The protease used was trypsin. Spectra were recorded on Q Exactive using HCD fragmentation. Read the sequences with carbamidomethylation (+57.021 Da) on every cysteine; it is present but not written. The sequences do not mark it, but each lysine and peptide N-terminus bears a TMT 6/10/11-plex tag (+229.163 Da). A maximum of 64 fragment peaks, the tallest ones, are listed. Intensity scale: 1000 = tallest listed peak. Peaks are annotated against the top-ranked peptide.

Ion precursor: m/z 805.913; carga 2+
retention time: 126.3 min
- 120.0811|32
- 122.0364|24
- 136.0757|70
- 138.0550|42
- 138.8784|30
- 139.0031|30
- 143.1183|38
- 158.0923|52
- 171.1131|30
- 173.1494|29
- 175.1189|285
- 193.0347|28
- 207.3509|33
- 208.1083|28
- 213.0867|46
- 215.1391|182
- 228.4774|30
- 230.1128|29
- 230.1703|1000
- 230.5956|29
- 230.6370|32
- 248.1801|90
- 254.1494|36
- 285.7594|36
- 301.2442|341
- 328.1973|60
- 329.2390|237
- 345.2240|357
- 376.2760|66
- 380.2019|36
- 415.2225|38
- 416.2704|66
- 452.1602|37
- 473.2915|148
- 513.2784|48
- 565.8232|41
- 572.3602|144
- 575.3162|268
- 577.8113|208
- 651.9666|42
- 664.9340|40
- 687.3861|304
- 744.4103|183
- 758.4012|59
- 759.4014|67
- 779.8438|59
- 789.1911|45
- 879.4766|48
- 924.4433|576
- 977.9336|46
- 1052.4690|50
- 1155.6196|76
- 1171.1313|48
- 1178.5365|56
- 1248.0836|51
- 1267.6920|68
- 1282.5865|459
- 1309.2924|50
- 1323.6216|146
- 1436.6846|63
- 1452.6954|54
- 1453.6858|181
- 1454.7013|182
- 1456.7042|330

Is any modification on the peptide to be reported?
No, none.

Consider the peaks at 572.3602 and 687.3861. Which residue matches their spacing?
The residue matching the gap of 115.0259 is aspartate (D), residue mass 115.0269.

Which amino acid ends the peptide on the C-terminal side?
It is arginine (R).

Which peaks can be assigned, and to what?
175.12 y1; 345.22 y3; 575.32 y5; 924.44 y8; 1282.59 y12; 329.24 b1; 416.27 b2; 473.29 b3; 572.36 b4; 687.39 b5; 744.41 b6; 1323.62 b11; 158.09 y1-NH3; 328.20 y3-NH3; 1178.54 y11-NH3; 301.24 a1; 143.12 internal GI-CO; 171.11 internal GI; 136.08 imm(Y); 230.17 whole tag

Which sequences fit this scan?
  VSGVDGYETEGIR - 0.99

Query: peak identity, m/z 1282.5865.
Assignment for m/z 1282.5865: y12, i.e. the last 12 residues (SGVDGYETEGIR), charge 1+.

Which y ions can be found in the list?
y1, y3, y5, y8 and y12.

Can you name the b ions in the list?
b1, b2, b3, b4, b5, b6 and b11.